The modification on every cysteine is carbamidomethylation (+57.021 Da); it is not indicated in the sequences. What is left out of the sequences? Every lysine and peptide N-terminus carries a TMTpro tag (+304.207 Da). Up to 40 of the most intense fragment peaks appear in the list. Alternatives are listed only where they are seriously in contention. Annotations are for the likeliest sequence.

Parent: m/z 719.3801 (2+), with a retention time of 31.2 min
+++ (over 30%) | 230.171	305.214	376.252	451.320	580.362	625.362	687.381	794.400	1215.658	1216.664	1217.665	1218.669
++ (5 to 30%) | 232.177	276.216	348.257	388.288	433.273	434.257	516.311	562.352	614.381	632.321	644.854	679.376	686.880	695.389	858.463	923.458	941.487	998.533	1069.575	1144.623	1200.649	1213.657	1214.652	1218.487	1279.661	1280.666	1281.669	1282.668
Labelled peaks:
* 451.32 = y1
* 580.36 = y2
* 695.39 = y3
* 376.25 = b1
* 433.27 = b2
* 562.35 = y2-H2O
* 941.49 = y5-CH4SO
* 516.31 = b3-CH4SO
* 679.38 = b4-CH4SO
* 794.40 = b5-CH4SO
* 348.26 = a1
* 687.38 = prec-CH4SO²⁺
* 305.21 = intact tag
Suggested sequence: AGM[+15.9949]YDEK (very high, 99%)
Mods: oxidation on M3
Calculated monoisotopic mass: 1436.7467 Da
Error: -0.7 ppm
Bond coverage: 5 of 6
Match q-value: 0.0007

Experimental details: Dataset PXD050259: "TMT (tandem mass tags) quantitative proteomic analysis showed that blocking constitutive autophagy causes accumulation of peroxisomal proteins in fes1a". Taxon: Arabidopsis thaliana. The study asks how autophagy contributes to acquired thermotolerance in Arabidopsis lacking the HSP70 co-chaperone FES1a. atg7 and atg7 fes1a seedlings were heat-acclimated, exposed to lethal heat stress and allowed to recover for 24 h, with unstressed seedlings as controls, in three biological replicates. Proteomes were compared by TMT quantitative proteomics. Digestion enzyme: trypsin. Instrument = Q Exactive HF; fragmentation = HCD.